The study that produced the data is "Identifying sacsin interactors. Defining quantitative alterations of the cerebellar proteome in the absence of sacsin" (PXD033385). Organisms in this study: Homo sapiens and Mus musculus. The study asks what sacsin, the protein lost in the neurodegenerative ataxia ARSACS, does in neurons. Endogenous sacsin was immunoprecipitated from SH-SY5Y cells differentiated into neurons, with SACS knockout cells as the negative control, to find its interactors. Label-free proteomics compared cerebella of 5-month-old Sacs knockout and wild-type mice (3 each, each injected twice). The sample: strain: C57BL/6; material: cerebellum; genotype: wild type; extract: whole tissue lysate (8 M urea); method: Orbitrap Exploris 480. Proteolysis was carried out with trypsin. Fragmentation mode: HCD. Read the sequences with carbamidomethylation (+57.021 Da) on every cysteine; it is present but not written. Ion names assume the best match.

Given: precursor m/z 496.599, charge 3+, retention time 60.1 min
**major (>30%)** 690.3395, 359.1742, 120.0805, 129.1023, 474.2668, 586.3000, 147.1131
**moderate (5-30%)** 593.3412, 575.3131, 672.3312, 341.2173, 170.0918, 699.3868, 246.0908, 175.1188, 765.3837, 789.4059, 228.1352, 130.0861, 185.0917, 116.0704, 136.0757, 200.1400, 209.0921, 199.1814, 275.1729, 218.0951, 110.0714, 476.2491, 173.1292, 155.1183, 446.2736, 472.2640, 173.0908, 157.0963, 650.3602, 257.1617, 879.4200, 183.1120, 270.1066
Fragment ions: 147.1131 = y1 +K, 275.1729 = y2 +Q, 474.2668 = y4 +AQ, 575.3131 = y5 +T, 690.3395 = y6 +D, 789.4059 = y7 +V, 246.0908 = b2 +NM, 359.1742 = b3 +L, 472.2640 = b4 +I, 586.3000 = b5 +N, 699.3868 = b6 +I, 129.1023 = y1-H2O, 130.0861 = y1-NH3, 257.1617 = y2-H2O, 672.3312 = y6-H2O, 218.0951 = a2, 173.0908 = int(TA), 200.1400 = int(IN-CO), 228.1352 = int(IN), 341.2173 = int(LIN)
Peptide matches:
  NMLINIVDTAQQK: firm, 99%
PTMs: none | Chemical formula: C63H110N18O21S | Monoisotopic mass: 1486.7814 Da | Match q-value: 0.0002